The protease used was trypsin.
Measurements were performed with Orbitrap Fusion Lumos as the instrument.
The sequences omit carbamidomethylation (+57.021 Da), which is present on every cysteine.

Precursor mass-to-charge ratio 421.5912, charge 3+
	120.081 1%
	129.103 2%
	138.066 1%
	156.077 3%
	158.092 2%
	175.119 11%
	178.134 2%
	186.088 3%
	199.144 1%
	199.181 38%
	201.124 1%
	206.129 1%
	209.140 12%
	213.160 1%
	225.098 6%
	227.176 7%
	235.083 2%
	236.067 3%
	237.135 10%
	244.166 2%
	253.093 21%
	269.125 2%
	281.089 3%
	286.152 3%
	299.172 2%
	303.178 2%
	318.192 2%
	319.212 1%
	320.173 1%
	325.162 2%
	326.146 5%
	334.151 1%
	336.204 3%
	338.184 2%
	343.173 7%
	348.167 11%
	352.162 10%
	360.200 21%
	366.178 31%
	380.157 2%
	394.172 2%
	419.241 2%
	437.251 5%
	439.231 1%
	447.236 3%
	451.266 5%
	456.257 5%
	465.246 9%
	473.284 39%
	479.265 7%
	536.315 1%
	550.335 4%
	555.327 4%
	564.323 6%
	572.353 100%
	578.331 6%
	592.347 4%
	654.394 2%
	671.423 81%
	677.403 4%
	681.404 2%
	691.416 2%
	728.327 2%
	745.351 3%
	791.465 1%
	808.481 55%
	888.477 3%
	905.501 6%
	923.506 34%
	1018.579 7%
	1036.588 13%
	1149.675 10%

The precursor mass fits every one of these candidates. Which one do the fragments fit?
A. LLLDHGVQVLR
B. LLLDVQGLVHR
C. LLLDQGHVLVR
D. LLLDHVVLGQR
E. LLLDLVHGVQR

Answer: D, LLLDHVVLGQR.

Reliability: firm
Fragment annotation:
- 158.092: y1-NH3
- 175.119: y1
- 186.088: GQ internal
- 199.144: VV internal
- 199.181: a2
- 209.140: HV-CO internal
- 213.160: VL internal
- 225.098: DH-CO internal
- 227.176: b2
- 237.135: HV internal
- 253.093: DH internal
- 286.152: y2-NH3
- 299.172: LGQ internal
- 303.178: y2
- 336.204: HVV internal
- 343.173: y3-NH3
- 352.162: DHV internal
- 360.200: y3
- 366.178: LDH internal
- 456.257: y4-NH3
- 465.246: LDHV internal
- 473.284: y4
- 479.265: LLDH internal
- 536.315: b10-NH3++
- 555.327: y5-NH3
- 572.353: y5
- 592.347: b5
- 654.394: y6-NH3
- 671.423: y6
- 691.416: b6
- 808.481: y7
- 905.501: y8-H2O
- 923.506: y8
- 1018.579: y9-H2O
- 1036.588: y9
- 1149.675: y10